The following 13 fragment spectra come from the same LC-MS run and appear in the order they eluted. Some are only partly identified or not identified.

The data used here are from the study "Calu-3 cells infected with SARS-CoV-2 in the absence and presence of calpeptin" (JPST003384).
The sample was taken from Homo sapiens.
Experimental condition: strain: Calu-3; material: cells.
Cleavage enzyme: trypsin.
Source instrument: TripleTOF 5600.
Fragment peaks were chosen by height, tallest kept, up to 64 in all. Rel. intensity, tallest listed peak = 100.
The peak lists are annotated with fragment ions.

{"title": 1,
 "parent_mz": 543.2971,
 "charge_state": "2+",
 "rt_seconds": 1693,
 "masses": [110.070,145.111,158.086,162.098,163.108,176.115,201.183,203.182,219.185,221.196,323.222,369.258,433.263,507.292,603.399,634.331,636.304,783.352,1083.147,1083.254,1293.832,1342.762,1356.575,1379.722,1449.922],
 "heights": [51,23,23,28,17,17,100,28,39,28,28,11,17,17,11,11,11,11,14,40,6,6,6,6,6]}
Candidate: no peptide assigned
Observed mass: 1084.580 Da

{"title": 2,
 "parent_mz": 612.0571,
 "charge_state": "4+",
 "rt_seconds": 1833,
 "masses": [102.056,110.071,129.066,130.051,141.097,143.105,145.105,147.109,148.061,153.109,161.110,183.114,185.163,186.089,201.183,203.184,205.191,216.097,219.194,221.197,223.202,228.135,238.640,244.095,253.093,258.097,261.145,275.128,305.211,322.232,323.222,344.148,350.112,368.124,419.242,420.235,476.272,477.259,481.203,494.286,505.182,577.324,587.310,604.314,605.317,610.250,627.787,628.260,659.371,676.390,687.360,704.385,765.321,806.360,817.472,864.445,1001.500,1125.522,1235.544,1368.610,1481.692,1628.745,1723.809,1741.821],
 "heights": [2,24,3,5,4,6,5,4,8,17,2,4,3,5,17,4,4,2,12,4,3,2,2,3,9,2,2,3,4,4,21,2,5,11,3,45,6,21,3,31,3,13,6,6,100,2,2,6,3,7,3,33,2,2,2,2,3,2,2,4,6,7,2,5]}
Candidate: unidentified
Observed mass: 2444.199 Da

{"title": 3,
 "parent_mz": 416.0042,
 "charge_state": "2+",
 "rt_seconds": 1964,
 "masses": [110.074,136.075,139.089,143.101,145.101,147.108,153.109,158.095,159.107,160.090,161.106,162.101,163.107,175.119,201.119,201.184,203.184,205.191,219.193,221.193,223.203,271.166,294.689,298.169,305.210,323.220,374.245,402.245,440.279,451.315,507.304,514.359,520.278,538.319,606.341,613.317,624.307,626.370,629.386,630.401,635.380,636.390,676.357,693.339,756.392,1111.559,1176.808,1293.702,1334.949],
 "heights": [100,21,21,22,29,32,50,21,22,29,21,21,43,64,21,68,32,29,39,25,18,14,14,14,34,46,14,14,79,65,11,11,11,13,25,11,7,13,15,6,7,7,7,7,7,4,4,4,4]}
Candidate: none found
Observed mass: 829.994 Da

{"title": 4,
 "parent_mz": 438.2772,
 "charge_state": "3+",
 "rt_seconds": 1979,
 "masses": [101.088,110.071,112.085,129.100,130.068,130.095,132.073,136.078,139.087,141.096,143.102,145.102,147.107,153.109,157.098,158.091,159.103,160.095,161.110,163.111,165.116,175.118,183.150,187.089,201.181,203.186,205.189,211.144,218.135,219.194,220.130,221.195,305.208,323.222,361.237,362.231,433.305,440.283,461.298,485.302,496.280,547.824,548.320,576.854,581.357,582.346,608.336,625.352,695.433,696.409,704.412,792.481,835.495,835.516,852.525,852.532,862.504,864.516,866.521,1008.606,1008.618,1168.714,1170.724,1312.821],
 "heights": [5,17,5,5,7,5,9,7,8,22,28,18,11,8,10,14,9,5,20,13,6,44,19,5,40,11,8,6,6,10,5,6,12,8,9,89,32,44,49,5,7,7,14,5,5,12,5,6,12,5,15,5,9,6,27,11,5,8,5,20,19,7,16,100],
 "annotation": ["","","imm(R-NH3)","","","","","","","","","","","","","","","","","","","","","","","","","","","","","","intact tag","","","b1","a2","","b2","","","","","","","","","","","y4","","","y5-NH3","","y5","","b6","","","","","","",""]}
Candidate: [iTRAQ8plex]-GVRSTGK[iTRAQ8plex] (confidence 50%) or other (confidence 50%)
Observed mass: 1311.810 Da

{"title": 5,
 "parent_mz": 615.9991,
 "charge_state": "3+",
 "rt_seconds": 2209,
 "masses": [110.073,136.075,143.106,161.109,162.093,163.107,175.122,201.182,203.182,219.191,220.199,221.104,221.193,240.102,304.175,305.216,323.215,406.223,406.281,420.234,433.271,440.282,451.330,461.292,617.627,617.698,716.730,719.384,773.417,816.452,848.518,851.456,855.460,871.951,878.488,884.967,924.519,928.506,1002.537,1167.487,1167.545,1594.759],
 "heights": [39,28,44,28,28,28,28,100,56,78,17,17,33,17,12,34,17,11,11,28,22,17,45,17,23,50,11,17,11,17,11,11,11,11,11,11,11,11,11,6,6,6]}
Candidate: unidentified
Observed mass: 1844.975 Da

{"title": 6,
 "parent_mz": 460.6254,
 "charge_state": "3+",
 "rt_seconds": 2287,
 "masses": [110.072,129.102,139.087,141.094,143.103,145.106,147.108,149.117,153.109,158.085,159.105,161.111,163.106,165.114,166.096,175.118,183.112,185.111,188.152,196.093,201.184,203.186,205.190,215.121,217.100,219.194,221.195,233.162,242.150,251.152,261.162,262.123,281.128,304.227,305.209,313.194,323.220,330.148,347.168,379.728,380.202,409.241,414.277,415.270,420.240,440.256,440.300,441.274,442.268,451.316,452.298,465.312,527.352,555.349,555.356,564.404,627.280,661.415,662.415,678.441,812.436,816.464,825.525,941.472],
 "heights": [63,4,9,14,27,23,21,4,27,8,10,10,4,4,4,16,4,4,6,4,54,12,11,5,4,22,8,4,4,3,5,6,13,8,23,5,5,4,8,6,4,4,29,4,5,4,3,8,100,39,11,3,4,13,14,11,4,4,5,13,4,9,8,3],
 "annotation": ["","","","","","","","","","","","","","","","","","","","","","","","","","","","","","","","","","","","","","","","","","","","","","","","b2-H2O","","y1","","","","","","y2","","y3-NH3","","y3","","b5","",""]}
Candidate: [iTRAQ8plex]-GPRSNLK[iTRAQ8plex] (confidence 35%) or other (confidence 65%)
Observed mass: 1378.854 Da

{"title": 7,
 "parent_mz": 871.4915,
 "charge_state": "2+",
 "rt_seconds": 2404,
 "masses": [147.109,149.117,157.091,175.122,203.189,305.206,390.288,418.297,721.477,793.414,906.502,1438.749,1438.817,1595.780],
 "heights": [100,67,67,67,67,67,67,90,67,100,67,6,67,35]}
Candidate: unassigned
Observed mass: 1740.968 Da

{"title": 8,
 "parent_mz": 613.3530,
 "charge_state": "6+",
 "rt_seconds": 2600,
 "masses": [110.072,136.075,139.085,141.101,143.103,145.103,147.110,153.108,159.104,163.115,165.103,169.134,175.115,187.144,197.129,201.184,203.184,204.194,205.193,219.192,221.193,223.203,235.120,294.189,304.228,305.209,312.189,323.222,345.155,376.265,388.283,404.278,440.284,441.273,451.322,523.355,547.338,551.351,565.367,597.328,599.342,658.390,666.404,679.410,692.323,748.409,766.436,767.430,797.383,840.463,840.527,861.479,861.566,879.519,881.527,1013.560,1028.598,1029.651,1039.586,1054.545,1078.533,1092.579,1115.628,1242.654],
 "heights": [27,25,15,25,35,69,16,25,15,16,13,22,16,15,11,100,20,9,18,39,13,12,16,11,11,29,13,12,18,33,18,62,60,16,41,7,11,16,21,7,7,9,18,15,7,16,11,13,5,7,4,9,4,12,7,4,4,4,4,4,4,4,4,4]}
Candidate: no confident match
Observed mass: 3674.074 Da

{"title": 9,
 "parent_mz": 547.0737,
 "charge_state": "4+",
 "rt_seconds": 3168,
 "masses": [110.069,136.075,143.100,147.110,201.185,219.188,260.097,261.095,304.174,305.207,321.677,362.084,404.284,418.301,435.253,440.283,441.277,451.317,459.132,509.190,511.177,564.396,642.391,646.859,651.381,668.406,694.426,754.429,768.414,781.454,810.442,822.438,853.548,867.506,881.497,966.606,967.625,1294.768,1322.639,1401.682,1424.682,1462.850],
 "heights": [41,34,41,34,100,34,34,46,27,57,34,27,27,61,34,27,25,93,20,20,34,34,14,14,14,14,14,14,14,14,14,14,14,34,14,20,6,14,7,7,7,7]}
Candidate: unknown
Observed mass: 2184.266 Da

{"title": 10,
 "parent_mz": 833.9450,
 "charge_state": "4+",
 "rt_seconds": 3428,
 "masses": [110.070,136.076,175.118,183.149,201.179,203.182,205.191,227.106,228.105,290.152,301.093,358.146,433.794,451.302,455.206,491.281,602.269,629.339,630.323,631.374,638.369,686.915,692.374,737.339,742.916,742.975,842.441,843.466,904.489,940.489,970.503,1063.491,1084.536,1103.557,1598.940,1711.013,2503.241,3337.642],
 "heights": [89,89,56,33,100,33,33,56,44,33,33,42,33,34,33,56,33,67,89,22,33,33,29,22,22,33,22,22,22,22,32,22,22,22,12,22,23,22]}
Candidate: no reliable match
Observed mass: 3331.751 Da

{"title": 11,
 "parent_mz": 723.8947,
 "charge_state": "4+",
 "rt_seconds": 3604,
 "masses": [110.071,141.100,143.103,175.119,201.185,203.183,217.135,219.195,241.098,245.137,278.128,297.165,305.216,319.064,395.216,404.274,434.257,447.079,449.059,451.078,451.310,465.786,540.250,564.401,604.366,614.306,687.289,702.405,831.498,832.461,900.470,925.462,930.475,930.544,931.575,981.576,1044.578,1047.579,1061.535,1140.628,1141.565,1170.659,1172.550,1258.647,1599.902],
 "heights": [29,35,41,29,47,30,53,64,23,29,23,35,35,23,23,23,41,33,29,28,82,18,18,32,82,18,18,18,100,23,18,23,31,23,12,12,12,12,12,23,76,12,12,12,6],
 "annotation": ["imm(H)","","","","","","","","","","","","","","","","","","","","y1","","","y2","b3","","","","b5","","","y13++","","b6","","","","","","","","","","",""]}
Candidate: [iTRAQ8plex]-LGEINVIGEPFLNVNC[Methylthio]EHIK[iTRAQ8plex] (confidence 90%)
Modified residues: an iTRAQ 8-plex tag on the N-terminus, methylthio (MMTS) blocking on C16 and an iTRAQ 8-plex tag on K20 | Calculated monoisotopic mass: 2891.5499 Da | Taxon: Homo sapiens | Observed mass: 2891.550 Da

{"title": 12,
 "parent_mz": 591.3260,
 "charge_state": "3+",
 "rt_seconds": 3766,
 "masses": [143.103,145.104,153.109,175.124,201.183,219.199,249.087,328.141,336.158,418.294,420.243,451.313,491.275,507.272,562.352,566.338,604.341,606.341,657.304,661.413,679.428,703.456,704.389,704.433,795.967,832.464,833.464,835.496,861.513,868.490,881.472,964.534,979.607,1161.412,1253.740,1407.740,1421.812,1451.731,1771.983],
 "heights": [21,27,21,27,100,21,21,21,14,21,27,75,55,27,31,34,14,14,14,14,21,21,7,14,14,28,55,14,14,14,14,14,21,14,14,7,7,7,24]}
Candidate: unassigned
Observed mass: 1770.956 Da

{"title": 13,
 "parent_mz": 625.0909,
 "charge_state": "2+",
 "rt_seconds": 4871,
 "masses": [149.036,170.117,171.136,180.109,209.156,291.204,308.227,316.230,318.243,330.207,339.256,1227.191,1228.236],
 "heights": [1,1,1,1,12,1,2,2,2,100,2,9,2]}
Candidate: no reliable match
Observed mass: 1248.167 Da